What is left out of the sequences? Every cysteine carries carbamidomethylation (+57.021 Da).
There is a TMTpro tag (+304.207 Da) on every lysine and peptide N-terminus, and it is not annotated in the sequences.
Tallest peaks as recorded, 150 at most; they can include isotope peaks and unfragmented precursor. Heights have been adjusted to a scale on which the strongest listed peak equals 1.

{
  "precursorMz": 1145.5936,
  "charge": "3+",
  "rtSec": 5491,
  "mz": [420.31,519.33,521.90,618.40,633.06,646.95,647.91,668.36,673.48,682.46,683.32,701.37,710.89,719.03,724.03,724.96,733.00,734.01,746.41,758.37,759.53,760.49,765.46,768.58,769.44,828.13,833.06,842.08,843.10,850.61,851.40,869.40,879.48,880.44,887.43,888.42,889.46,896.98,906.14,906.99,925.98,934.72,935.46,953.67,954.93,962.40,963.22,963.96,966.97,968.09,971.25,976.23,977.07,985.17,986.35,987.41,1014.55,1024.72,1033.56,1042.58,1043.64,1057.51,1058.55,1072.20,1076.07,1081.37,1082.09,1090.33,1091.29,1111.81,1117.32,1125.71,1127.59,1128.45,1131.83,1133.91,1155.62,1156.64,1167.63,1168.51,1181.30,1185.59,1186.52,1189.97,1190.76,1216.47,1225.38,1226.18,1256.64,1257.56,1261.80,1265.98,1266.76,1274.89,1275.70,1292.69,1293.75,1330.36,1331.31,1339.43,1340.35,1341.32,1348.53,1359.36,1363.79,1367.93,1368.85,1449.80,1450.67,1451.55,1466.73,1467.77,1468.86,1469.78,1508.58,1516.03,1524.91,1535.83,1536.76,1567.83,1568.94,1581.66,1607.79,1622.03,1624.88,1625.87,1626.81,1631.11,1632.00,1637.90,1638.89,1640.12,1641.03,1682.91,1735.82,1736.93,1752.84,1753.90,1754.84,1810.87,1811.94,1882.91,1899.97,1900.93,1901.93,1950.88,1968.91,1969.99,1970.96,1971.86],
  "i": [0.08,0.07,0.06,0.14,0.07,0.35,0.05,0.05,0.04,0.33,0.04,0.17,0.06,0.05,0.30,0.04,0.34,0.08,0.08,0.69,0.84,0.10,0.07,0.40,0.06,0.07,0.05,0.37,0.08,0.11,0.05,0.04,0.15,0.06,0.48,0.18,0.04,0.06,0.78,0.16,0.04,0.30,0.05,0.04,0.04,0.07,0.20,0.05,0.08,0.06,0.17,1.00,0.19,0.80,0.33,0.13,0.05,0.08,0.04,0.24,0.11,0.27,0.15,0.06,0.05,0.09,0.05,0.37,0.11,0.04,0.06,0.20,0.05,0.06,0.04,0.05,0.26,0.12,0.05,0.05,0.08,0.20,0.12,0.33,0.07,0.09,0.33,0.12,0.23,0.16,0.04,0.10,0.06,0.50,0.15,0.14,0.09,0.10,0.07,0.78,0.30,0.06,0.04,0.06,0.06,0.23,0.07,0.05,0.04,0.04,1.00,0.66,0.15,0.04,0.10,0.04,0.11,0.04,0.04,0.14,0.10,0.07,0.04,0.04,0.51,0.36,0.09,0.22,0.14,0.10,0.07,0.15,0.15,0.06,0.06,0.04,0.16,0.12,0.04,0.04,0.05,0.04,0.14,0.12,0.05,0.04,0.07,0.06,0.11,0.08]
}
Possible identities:
1) DVVFNYLHATAFQGTPLAQAVEGPSENVR (99%)
Monoisotopic mass: 3433.7591 Da | Precursor mass error: -0.0 ppm | Bond coverage: 24 of 28 | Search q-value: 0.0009 | Protein's organism: Homo sapiens | Order not fixed by the main ion series: P24-V28
Annotated peaks: 420.31 (b1+), 519.33 (b2+), 618.40 (b3+), 646.95 (b8++), 682.46 (b9++), 701.37 (y6+), 733.00 (b10++), 758.37 (y7+), 765.46 (b4+), 768.58 (b11++), 842.08 (b12++), 869.40 (y8-H2O+), 879.48 (b5+), 880.44 (b5+ iso1), 887.43 (y8+), 888.42 (y8+ iso1), 906.14 (b13++), 934.72 (b14++), 976.23 (b15-H2O++), 985.17 (b15++), 1014.55 (a6+), 1033.56 (b16++), 1042.58 (b6+), 1043.64 (b6+ iso1), 1057.51 (y10+), 1058.55 (y10+ iso1), 1072.20 (y21++), 1090.33 (b17++), 1125.71 (b18++), 1127.59 (a7+), 1155.62 (b7+), 1156.64 (b7+ iso1), 1167.63 (y11-H2O+), 1168.51 (y11-NH3+), 1185.59 (y11+), 1186.52 (y11+ iso1), 1189.97 (b19++), 1225.38 (b20++), 1256.64 (y12+), 1257.56 (y12+ iso1), 1274.89 (b21++), 1292.69 (b8+), 1293.75 (b8+ iso1), 1330.36 (b22-H2O++), 1339.43 (b22++), 1363.79 (b9+), 1367.93 (b23++), 1466.73 (y14+), 1467.77 (y14+ iso1), 1508.58 (y28++), 1535.83 (b11+), 1536.76 (b11+ iso1), 1567.83 (y15+), 1568.94 (y15+ iso1), 1607.79 (y16-NH3+), 1624.88 (y16+), 1625.87 (y16+ iso1), 1631.11 (b28++), 1682.91 (b12+), 1735.82 (y17-NH3+), 1736.93 (y17-NH3+ iso1), 1752.84 (y17+), 1753.90 (y17+ iso1), 1810.87 (b13+), 1811.94 (b13+ iso1), 1882.91 (y18-NH3+), 1899.97 (y18+), 1900.93 (y18+ iso1), 1968.91 (b15+), 1969.99 (b15+ iso1), 1970.96 (y19+), 1971.86 (y19+ iso1)

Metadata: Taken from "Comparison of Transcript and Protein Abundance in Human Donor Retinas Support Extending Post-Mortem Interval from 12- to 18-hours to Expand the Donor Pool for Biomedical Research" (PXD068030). Organism of origin: Homo sapiens. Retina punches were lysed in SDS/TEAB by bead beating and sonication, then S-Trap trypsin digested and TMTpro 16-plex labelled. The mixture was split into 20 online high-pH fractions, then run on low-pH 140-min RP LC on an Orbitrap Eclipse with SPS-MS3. Conditions of this sample: material: retina (macular punch inferior to fovea); mixed in multiplex: post-mortem interval 12 h and 18 h, 7 donors; fraction: high pH fraction 33% acetonitrile. Enzyme: trypsin. Instrument: Orbitrap Eclipse, CID. Expect fragment mass errors of up to 0.5 m/z.